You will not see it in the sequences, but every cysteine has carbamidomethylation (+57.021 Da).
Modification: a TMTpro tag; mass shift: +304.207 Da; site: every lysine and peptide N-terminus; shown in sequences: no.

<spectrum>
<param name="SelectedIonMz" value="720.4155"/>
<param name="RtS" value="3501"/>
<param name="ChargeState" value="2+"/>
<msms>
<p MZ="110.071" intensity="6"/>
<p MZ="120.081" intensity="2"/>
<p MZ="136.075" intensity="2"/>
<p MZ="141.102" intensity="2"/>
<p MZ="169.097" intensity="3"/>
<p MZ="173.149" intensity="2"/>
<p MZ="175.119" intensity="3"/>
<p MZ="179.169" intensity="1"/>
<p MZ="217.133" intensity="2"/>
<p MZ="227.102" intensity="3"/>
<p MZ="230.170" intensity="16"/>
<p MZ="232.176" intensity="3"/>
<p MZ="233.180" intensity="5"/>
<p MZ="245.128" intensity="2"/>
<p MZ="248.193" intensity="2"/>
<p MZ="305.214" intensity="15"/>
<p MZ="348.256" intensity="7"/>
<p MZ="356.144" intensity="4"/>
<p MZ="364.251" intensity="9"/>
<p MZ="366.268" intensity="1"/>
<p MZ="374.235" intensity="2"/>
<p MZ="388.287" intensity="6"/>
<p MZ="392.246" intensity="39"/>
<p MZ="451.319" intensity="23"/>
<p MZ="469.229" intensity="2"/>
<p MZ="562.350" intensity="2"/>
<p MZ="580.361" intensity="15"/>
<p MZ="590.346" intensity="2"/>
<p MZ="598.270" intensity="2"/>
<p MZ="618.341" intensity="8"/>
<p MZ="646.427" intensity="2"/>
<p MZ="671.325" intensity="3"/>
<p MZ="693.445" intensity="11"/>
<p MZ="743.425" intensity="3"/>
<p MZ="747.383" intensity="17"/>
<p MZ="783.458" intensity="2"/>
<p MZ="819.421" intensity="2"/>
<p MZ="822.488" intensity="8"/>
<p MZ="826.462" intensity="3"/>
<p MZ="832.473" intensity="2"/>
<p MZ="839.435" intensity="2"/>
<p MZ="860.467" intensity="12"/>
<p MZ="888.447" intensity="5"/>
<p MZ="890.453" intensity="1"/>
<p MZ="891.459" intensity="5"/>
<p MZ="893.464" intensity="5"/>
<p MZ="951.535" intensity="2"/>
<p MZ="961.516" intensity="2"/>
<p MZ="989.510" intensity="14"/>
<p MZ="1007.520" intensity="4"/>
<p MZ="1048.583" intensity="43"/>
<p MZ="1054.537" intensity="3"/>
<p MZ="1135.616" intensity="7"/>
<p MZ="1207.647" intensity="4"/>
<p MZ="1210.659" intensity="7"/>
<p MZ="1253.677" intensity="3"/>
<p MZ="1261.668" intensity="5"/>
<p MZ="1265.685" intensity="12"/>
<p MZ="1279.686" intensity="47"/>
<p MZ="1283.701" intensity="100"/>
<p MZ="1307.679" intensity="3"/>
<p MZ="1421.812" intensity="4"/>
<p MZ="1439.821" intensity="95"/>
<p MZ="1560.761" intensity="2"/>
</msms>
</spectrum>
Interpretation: SPEELEK
Confidence: leaning
Lower-ranked matches: SPEEIEK (doubtful)
Mass alone cannot separate the I and L versions.
Measured neutral mass: 1438.816 Da
Identified fragments (first sequence): p at 1439.821, y6 at 1048.583, b1 at 392.246, y1 at 451.319, b4 at 747.383, whole tag at 305.214, y2 at 580.361, b6 at 989.510, b5 at 860.467, y3 at 693.445, a1 at 364.251, y4 at 822.488, b3 at 618.341, int. PEE at 356.144, a5 at 832.473, int. PEELE at 598.270, a3 at 590.346, y2-H2O at 562.350, y5 at 951.535, a6 at 961.516, int. PEEL at 469.229

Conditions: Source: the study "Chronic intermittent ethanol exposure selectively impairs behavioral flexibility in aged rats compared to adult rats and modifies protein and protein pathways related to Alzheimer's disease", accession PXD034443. The sample derives from Rattus norvegicus. Sample details: material: hippocampus; time: aged (70 weeks old at start); extract: phosphopeptide enrichment; tmt mix: ethanol gavage and water gavage rats; fraction: 5. Protease for the digest: trypsin. The mass spectrometer used for acquisition was Q Exactive HF.